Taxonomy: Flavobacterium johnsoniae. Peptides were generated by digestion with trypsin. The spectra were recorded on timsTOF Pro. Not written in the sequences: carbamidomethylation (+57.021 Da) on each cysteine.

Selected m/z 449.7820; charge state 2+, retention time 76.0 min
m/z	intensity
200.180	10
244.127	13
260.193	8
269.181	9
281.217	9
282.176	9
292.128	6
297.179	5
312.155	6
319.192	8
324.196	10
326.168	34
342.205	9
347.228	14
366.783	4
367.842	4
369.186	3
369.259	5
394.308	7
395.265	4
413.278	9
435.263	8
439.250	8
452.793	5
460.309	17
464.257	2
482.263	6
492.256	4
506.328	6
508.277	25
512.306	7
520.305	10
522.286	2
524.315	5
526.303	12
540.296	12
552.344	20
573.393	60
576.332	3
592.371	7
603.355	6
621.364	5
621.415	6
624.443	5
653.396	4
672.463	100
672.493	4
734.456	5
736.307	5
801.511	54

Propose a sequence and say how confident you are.
PEVLLSLK, probability 99%

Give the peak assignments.
260.19: y2, 347.23: y3, 460.31: y4, 573.39: y5, 672.46: y6, 801.51: y7, 326.17: b3, 439.25: b4, 552.34: b5, 621.36: b6-H2O

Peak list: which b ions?
b3, b4 and b5.

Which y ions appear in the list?
y2, y3, y4, y5, y6 and y7.